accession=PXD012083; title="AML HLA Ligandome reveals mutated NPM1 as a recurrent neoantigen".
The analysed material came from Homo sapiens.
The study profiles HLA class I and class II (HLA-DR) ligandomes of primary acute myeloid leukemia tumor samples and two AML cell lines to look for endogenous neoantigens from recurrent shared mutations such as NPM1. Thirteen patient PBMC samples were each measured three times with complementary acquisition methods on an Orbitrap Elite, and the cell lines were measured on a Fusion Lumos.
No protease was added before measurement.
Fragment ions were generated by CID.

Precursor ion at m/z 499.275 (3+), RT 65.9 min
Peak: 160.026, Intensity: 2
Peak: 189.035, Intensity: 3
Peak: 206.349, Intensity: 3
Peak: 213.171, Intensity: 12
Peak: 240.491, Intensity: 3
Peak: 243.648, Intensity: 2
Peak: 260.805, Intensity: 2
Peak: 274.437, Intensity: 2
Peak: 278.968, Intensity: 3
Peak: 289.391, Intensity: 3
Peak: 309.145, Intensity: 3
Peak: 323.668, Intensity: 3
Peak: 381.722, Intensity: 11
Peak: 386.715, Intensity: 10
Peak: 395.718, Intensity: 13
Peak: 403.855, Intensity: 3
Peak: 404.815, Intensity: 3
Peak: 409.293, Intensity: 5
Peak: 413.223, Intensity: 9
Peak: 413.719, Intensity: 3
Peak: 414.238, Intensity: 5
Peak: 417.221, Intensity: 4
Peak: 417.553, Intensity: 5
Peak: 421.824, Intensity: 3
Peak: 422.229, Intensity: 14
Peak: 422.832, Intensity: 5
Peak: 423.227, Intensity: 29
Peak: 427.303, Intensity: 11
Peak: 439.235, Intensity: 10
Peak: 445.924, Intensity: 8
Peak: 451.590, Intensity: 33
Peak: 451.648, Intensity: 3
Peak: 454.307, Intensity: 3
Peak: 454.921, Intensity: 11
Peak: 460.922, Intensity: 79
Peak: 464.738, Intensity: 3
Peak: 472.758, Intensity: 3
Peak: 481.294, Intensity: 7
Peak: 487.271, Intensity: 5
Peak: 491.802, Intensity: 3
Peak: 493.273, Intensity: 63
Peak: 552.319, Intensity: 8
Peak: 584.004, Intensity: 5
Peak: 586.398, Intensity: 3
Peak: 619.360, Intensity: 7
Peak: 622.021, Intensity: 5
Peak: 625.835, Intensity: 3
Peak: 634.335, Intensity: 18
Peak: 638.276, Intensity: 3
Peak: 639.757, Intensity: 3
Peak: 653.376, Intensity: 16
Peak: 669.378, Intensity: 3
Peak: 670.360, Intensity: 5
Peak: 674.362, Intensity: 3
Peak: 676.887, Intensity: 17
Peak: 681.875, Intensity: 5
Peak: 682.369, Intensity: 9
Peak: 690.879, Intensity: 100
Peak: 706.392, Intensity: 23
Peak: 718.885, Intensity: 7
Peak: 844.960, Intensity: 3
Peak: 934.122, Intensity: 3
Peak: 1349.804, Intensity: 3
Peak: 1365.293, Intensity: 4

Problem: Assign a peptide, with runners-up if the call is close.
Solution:
* RPGIGATHSSRFIP	secure, 99%

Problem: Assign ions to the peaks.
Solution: b8-H2O²⁺ 386.72, b8²⁺ 395.72, y7-H2O²⁺ 413.22, y7-NH3²⁺ 413.72, y7²⁺ 422.23, b9²⁺ 439.24, y8²⁺ 472.76, b5 481.29, parent-H2O³⁺ 493.27, b6 552.32, y5 619.36, b12-NH3²⁺ 625.84, b12²⁺ 634.34, b7 653.38, y13²⁺ 670.36, b13-H2O²⁺ 681.88, b13-NH3²⁺ 682.37, b13²⁺ 690.88, y6 706.39

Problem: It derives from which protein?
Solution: Small ribosomal subunit protein uS19 (RPS15, P62841), residues 130 to 143.

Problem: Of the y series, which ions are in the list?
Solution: y5, y6, y7, y8 and y13.

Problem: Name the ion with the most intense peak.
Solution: The signal at m/z 690.879 is annotated b13²⁺: the first 13 residues (RPGIGATHSSRFI), charge 2+.

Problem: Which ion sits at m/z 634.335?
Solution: Peak at m/z 634.335, assigned b12²⁺: the first 12 residues (RPGIGATHSSRF), charge 2+.